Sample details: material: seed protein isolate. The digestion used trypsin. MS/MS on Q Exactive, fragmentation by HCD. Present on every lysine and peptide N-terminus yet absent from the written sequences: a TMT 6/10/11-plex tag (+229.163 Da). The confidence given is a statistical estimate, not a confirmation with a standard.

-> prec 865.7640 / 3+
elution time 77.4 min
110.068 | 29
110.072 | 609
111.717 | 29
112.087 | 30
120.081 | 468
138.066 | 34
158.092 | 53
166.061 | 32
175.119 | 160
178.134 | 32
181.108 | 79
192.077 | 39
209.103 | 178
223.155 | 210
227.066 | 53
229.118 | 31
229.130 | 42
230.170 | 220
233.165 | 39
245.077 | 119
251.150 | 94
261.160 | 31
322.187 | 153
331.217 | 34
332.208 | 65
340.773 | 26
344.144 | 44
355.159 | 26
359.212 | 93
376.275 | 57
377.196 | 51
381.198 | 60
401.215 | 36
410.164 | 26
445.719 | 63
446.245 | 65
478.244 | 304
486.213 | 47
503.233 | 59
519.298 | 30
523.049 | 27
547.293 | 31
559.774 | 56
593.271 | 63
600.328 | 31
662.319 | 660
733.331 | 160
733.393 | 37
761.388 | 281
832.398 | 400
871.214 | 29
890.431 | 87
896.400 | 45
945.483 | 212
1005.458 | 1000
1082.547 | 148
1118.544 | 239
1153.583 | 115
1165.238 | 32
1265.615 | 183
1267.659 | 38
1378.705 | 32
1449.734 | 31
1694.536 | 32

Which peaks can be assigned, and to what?
y1 175.119 | y3 377.196 | y4 478.244 | y5 593.271 | y8 896.400 | b1 359.212 | b2 446.245 | b3 547.293 | b4 662.319 | b5 761.388 | b6 890.431 | b7 1005.458 | b8 1118.544 | b9 1265.615 | b10 1378.705 | b11 1449.734 | y1-NH3 158.092 | y2-NH3 229.130 | y7-CH4SO 733.331 | y8-CH4SO 832.398 | y9-CH4SO 945.483 | y10-CH4SO 1082.547 | y11-CH4SO 1153.583 | a1 331.217 | a3 519.298 | a5 733.393 | internal AH-CO 181.108 | internal AH 209.103 | internal HI-CO 223.155 | internal ED-H2O 227.066 | internal VE 229.118 | internal LF-CO 233.165 | internal ED 245.077 | internal HI 251.150 | internal LF 261.160 | internal IAH 322.187 | internal DVE 344.144 | H immonium 110.072 | R-NH3 immonium 112.087 | F immonium 120.081 | whole tag 230.170

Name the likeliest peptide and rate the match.
ESTDVEDLFIAHIVGM[Oxidation]DTMAR (99%)

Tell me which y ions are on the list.
y1, y3, y4, y5 and y8.

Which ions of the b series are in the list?
b1, b2, b3, b4, b5, b6, b7, b8, b9, b10 and b11.

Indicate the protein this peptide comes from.
Xylose isomerase (KIW84_040385, A0A9D4XA28, Pisum sativum), residues 388 to 408.